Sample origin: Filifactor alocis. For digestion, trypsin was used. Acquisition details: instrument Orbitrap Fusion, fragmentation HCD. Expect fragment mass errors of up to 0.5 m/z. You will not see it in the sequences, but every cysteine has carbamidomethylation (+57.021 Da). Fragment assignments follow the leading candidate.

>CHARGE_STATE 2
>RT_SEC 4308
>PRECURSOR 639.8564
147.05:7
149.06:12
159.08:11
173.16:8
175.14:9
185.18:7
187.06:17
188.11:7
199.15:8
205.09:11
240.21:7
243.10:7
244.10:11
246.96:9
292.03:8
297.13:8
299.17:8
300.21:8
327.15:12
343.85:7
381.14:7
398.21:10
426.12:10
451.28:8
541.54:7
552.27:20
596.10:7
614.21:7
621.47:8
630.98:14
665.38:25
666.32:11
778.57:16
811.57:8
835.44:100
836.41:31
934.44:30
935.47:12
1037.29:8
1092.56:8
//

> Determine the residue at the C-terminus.
Arginine (R).

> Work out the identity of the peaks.
y1 +R 175.14, y3 +YI 451.28, y4 +T 552.27, y5 +I 665.38, y6 +L 778.57, y7 +G 835.44, y8 +V 934.44, y10 +GT 1092.56, b2 +GE 187.06, b3 +G 244.10, b7 614.21, b4-H2O 327.15, b5-H2O 426.12, a2 159.08, precursor-H2O 2+ 630.98, y5 isotope 666.32, y7 isotope 836.41, y8 isotope 935.47

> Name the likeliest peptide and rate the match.
GEGTVGLITYIR
Match confidence: 0.99

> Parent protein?
DNA topoisomerase 1 (topA, D6GRC4), residues 291 to 302.

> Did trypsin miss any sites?
Missed sites: 0.

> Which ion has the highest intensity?
The ion y7 accounts for m/z 835.44: the last 7 residues (GLITYIR), charge 1+.